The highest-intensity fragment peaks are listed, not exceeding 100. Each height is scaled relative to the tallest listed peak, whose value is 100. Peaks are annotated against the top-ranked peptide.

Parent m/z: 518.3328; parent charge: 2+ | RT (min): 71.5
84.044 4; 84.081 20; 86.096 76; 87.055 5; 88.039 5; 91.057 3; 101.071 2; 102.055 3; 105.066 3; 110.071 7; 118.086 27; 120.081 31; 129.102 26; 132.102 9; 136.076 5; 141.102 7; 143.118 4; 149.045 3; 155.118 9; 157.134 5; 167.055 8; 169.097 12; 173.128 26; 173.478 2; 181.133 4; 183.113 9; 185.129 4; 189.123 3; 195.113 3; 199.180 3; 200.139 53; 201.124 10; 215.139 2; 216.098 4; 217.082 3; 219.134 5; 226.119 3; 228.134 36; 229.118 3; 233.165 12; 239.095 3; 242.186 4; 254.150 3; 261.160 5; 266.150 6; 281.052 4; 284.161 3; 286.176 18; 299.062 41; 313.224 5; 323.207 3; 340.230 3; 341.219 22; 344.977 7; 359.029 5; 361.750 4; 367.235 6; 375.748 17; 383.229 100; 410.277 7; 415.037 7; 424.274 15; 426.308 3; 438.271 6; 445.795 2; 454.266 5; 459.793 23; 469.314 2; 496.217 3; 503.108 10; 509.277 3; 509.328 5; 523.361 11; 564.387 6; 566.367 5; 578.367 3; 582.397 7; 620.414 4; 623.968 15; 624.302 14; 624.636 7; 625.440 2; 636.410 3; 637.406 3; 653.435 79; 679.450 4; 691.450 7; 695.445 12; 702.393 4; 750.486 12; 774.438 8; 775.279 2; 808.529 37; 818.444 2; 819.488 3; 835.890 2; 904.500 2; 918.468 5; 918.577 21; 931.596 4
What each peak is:
118.086 y1+ +V
189.123 y2+ +A
286.176 y3+ +P
383.229 y4+ +P
454.266 y5+ +A
695.445 y7+ +KI
808.529 y8+ +L
228.134 b2+ +NL
341.219 b3+ +L
469.314 b4+ +K
582.397 b5+ +I
653.435 b6+ +A
750.486 b7+ +P
375.748 b7++
424.274 b8++ +P
918.577 b9+ +A
459.793 b9++
323.207 b3-H2O+
564.387 b5-H2O+
636.410 b6-NH3+
367.235 b7-NH3++
87.055 a1+
200.139 a2+
313.224 a3+
625.440 a6+
509.328 precursor-H2O++
141.102 internal AP-CO
157.134 internal IA-CO
169.097 internal AP
185.129 internal IA
195.113 internal PP
242.186 internal LK
266.150 internal APP
410.277 internal KIAP
426.308 internal LKIA
84.081 Imm-K-NH3
86.096 Imm-L/I
Possible sequences:
- NLLKIAPPAV 0.99
Modifications: none | Elemental formula: C49H86N12O12 | Error: +2.2 ppm | Bonds covered: 8 of 9 | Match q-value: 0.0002 | Protein match: Sphingomyelin phosphodiesterase (SMPD1, P17405) | Location: 123-132 | Stretches of unproven order: N1-L2

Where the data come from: Species: Homo sapiens. The peptides were not produced by a protease digestion step. These are HCD spectra acquired on Orbitrap Fusion.